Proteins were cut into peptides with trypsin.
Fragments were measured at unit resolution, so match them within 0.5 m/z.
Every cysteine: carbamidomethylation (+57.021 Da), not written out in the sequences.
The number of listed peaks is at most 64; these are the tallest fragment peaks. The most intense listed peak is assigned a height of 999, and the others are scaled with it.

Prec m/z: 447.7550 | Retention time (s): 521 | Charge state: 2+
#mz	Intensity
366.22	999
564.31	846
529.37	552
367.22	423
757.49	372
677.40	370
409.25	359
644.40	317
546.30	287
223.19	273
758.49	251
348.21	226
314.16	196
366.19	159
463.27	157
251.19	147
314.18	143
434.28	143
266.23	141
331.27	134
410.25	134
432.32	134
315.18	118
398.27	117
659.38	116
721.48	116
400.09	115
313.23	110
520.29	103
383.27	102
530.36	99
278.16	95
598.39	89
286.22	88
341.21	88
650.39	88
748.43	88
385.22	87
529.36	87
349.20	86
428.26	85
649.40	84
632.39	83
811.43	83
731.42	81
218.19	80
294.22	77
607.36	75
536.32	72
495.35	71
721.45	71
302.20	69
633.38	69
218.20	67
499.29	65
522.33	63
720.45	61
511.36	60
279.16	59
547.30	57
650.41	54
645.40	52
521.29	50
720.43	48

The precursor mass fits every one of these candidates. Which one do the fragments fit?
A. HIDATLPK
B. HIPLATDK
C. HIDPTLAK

Best fit: C
A count of matched b and y ions gives 6 for A, 9 for B and 12 for C.

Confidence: very strong, 99%
Annotated peaks:
  218.19 y2
  331.27 y3
  432.32 y4
  529.37 y5
  644.40 y6
  757.49 y7
  251.19 b2
  366.22 b3
  463.27 b4
  564.31 b5
  677.40 b6
  748.43 b7
  313.23 y3-H2O
  511.36 y5-H2O
  348.21 b3-H2O
  546.30 b5-H2O
  659.38 b6-H2O
  223.19 a2
  536.32 a5
  649.40 a6
  720.45 a7
  530.36 y5+i
  645.40 y6+i